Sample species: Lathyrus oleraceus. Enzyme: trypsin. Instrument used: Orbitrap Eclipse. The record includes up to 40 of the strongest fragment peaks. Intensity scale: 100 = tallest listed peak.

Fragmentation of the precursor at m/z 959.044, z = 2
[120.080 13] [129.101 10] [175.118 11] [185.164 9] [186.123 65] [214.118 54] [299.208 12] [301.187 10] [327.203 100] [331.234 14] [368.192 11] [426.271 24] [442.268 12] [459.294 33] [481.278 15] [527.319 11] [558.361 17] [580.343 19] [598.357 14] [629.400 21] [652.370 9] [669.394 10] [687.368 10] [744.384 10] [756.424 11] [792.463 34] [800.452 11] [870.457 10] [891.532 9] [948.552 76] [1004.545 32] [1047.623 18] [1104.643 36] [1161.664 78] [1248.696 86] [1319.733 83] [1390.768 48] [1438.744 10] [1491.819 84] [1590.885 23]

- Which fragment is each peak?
  331.23 y_3; 459.29 y_4; 558.36 y_5; 629.40 y_6; 792.46 y_7; 891.53 y_8; 948.55 y_9; 1047.62 y_10; 1104.64 y_11; 1161.66 y_12; 1248.70 y_13; 1319.73 y_14; 1390.77 y_15; 1491.82 y_16; 1590.89 y_17; 214.12 b_2; 327.20 b_3; 426.27 b_4; 527.32 b_5; 598.36 b_6; 669.39 b_7; 756.42 b_8; 129.10 y_1-H2O; 442.27 y_4-NH3; 580.34 b_6-H2O; 652.37 b_7-NH3; 186.12 a_2; 299.21 a_3

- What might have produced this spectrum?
  NVLVTAASGGVGVYAVQLAK (confidence 0.99)

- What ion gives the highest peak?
  At m/z 327.203 the ion is b_3, which denotes the first 3 residues (NVL), charge 1+.